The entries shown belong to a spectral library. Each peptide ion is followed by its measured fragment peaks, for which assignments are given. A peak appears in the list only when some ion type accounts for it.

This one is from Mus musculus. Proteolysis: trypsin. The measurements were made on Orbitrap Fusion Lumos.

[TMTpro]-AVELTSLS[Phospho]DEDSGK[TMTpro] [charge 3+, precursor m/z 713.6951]
173.128 ... 5 [int(SL-CO)]
185.055 ... 4 [int(DS-H2O)]
201.123 ... 4 [int(SL)]
203.066 ... 2 [int(DS)]
227.066 ... 2 [int(DE-H2O)]
245.077 ... 4 [int(DE)]
305.214 ... 14 [tag ion]
348.256 ... 4 [a1]
376.251 ... 23 [b1]
451.320 ... 43 [y1]
475.320 ... 35 [b2]
508.341 ... 50 [y2]
576.364 ... 9 [a3]
595.373 ... 43 [y3]
604.362 ... 100 [b3]
689.451 ... 7 [a4]
692.389 ... 6 [y4-H2O]
710.400 ... 40 [y4]
717.446 ... 55 [b4]
790.499 ... 3 [a5]
800.483 ... 17 [b5-H2O]
818.494 ... 36 [b5]
821.432 ... 7 [y5-H2O]
839.442 ... 9 [y5]
877.530 ... 2 [a6]
887.515 ... 24 [b6-H2O]
905.525 ... 14 [b6]
954.468 ... 2 [y6]
1000.599 ... 3 [b7-H2O]
1023.490 ... 6 [y7-H3PO4]
1136.575 ... 3 [y8-H3PO4]
1202.651 ... 2 [b9-H3PO4]
1223.606 ... 5 [y9-H3PO4]
Match probability: 98%

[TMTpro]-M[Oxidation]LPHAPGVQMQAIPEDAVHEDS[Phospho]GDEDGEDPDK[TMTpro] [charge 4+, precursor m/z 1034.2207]
110.071 ... 21 [imm(H)]
155.081 ... 11 [int(PG)]
207.124 ... 10 [int(PH-CO)]
235.119 ... 6 [int(PH)]
254.150 ... 8 [int(PGV)]
260.106 ... 6 [int(QM)]
305.214 ... 16 [tag ion]
331.143 ... 6 [int(MQA)]
342.129 ... 10 [int(PED)]
382.208 ... 26 [int(PGVQ)]
388.166 ... 6 [int(QMQ)]
413.166 ... 13 [int(PEDA)]
435.745 ... 13 [b5 2+]
451.320 ... 50 [y1]
452.250 ... 17 [b1]
501.335 ... 24 [b2-CH4SO]
512.235 ... 8 [int(PEDAV)]
512.782 ... 13 [b7 2+]
513.249 ... 6 [int(PGVQM)]
537.340 ... 5 [a2]
562.316 ... 14 [b8 2+]
565.335 ... 43 [b2]
641.309 ... 9 [int(PGVQMQ)]
649.294 ... 11 [int(PEDAVH)]
662.393 ... 6 [b3]
663.399 ... 100 [y3]
735.447 ... 29 [b4-CH4SO]
771.450 ... 36 [a4]
778.427 ... 8 [y4]
799.445 ... 71 [b4]
806.483 ... 23 [b5-CH4SO]
842.488 ... 10 [a5]
847.956 ... 13 [b13 2+]
870.481 ... 31 [b5]
915.882 ... 8 [y14-H3PO4 2+]
964.489 ... 17 [y6]
1187.686 ... 11 [b9-CH4SO]
1190.550 ... 4 [y8-H2O]
1208.559 ... 7 [y8]
1251.683 ... 27 [b9]
1380.608 ... 5 [y10]
1382.722 ... 17 [b10]
1510.779 ... 31 [b11]
1581.819 ... 34 [b12]
Match probability: 99%

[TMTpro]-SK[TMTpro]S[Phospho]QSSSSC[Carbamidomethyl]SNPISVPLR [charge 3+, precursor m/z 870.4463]
158.092 ... 16 [y1-NH3]
175.119 ... 79 [y1]
305.215 ... 88 [tag ion]
368.230 ... 33 [y3-NH3]
385.256 ... 93 [y3]
392.247 ... 24 [b1]
412.778 ... 15 [b2 2+]
447.290 ... 29 [b3-H3PO4 2+]
484.326 ... 20 [y4]
511.320 ... 21 [b4-H3PO4 2+]
554.835 ... 13 [b5-H3PO4 2+]
571.358 ... 42 [y5]
641.869 ... 15 [b7-H3PO4 2+]
781.496 ... 100 [y7]
808.914 ... 12 [b10-H3PO4 2+]
844.417 ... 11 [y16-H3PO4 2+]
895.539 ... 33 [y8]
982.570 ... 39 [y9]
1060.558 ... 11 [y17-H3PO4 2+]
1142.603 ... 24 [y10]
1229.636 ... 33 [y11]
1316.665 ... 30 [y12]
1403.699 ... 23 [y13]
1490.735 ... 42 [y14]
1618.790 ... 23 [y15]
1687.815 ... 23 [y16-H3PO4]
1730.870 ... 59 [b11-H3PO4]
Match probability: 99%